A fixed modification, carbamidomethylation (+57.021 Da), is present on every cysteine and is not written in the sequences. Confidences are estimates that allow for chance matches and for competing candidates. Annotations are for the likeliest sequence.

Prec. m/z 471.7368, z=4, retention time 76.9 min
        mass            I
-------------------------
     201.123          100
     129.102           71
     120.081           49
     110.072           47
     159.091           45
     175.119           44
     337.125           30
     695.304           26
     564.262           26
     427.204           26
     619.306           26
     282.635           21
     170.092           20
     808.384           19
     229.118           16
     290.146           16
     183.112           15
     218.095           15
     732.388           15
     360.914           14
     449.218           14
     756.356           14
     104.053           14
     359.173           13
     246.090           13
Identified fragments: y1 175.119; y2 290.146; y3 427.204; y4 564.262; y4^2 282.635; y5 695.304; y6 808.384; b2 229.118; b5 619.306; b6 732.388; a2 201.123; internal NM-CO 218.095; internal NM 246.090; internal NML 359.173; M immonium 104.053; H immonium 110.072; F immonium 120.081
Peptide: DLFKDIVNMLMHHDR, probability 0.99
Calculated mass: 1882.9182 Da; Precursor mass error: -0.1 ppm; Observed mass: 1882.918 Da; Residues the ladder does not order: D1-L2, F3-D5, V7-M9

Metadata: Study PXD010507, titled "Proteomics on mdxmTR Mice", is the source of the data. The biological source of the sample is Mus musculus. Recorded for this sample: strain: mdxmTR; material: skeletal muscle. The proteins had been digested by trypsin. MS/MS acquired on Q Exactive.